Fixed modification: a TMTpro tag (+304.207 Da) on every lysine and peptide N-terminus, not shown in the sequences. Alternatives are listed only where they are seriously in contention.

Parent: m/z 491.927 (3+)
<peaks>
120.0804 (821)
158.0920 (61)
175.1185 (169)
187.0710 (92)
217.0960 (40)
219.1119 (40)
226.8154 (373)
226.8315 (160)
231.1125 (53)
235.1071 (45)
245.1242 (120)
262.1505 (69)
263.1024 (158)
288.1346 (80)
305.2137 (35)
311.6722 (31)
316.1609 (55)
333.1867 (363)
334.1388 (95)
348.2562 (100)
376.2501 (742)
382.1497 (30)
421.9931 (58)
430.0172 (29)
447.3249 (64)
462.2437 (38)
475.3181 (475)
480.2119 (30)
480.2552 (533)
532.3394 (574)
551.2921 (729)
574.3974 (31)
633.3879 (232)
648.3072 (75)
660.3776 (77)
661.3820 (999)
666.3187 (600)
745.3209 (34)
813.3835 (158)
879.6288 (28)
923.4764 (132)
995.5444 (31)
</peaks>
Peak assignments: 175.1185 y1 +R, 262.1505 y2 +S, 333.1867 y3 +A, 480.2552 y4 +F, 551.2921 y5 +A, 666.3187 y6 +D, 813.3835 y7 +F, 376.2501 b1 +A, 475.3181 b2 +V, 532.3394 b3 +G, 661.3820 b4 +E, 923.4764 b6 +FD, 158.0920 y1-NH3, 245.1242 y2-NH3, 316.1609 y3-NH3, 462.2437 y4-H2O, 648.3072 y6-H2O, 348.2562 a1, 447.3249 a2, 633.3879 a4, 187.0710 int. GE, 219.1119 int. AF, 235.1071 int. FD-CO, 263.1024 int. FD, 334.1388 int. GEF, 120.0804 imm. F, 305.2137 tag ion
Sequences that fit: {"AVGEFDAFASR": 0.99}
Mods: only the fixed ones; Chemical formula: C60[13C]7H101N15[15N]2O20; Theoretical neutral mass: 1472.7584 Da; Explained intensity: 87%; Cleavages seen: 10 of 10; Protein match: Peptide chain release factor 2 (prfB, Q6MMY2); Taxon: Bdellovibrio bacteriovorus; Stretches of unproven order: none

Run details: The analysed material came from Bdellovibrio bacteriovorus HD100. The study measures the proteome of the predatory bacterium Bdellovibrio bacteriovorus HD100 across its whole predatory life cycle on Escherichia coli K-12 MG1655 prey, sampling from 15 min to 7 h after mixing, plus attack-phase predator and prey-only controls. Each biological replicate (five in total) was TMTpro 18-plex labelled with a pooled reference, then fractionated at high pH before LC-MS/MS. Sample details: strain: HD100 and K-12 MG1655; material: cell pellet; genotype: wild type; medium: Ca/HEPES buffer. Digestion: trypsin. Spectra were acquired on Orbitrap Fusion Lumos.